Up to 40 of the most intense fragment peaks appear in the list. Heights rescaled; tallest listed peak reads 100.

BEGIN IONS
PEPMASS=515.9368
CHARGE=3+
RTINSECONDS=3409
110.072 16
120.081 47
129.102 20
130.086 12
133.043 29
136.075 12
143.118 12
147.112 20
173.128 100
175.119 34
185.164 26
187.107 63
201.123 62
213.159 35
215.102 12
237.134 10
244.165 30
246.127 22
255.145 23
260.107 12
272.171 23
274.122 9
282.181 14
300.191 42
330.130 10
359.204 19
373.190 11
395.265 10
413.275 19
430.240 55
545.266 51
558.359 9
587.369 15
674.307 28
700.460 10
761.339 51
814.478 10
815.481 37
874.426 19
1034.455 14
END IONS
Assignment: SLVLVC[+57.0215]LSEDASPR (high)
Modified residues: carbamidomethylation on C6 | Intensity explained: 67% | Bonds covered: 12 of 13 | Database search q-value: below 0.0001 | Source protein: Mitochondrial glycoprotein (PTTT1_LOCUS15281, A0A8J9S440) | Organism: Phaeodactylum tricornutum | Measured neutral mass: 1544.789 Da | Residues the ladder does not order: S1-L2
Ion assignments:
* 175.12 = y1
* 272.17 = y2
* 359.20 = y3
* 430.24 = y4
* 545.27 = y5
* 674.31 = y6
* 761.34 = y7
* 874.43 = y8
* 1034.46 = y9
* 201.12 = b2
* 300.19 = b3
* 413.28 = b4
* 255.15 = y2-17
* 282.18 = b3-18
* 395.27 = b4-18
* 173.13 = a2
* 185.16 = int LV-28
* 213.16 = int LV
* 246.13 = int C[+57.0215]L-28
* 260.11 = int VC[+57.0215]
* 274.12 = int C[+57.0215]L
* 373.19 = int LVC[+57.0215]
* 133.04 = immonium C(cam)

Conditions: The material is from Phaeodactylum tricornutum. Experimental condition: material: cells. Cleavage enzyme: trypsin. Instrument of acquisition: Q Exactive Plus.